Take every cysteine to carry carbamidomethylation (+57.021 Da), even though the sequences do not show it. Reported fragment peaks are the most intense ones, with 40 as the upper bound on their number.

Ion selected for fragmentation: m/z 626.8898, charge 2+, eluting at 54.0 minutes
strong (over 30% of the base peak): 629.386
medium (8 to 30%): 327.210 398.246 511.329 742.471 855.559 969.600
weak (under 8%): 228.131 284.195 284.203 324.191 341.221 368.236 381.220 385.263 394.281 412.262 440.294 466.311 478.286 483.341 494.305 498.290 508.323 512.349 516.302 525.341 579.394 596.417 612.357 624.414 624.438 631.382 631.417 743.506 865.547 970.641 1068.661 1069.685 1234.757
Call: LAVNLIPFPRL (near certain)
Modified residues: none; Formula: C61H101N15O13; Calculated mass: 1251.7703 Da; Precursor mass error: -4.2 ppm; Matched intensity: 79%; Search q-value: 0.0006; Observed mass: 1251.765 Da; Stretches of unproven order: L1-A2, P7-F8, P9-L11
Matched peaks:
mz,ion
385.263,y(3)+
629.386,y(5)+
742.471,y(6)+
855.559,y(7)+
969.600,y(8)+
1068.661,y(9)+
284.195,b(3)+
398.246,b(4)+
511.329,b(5)+
624.414,b(6)+
368.236,y(3)-NH3+
612.357,y(5)-NH3+
381.220,b(4)-NH3+
494.305,b(5)-NH3+
596.417,a(6)+
327.210,int. VNL
341.221,int. NLI
440.294,int. VNLI
498.290,int. PFPR

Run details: The sample originates from Arabidopsis thaliana. Experimental condition: material: seedlings; time: 10 days; extract: anti-GFP immunoprecipitation. enzyme=trypsin. Acquisition details: instrument timsTOF Pro, fragmentation CID.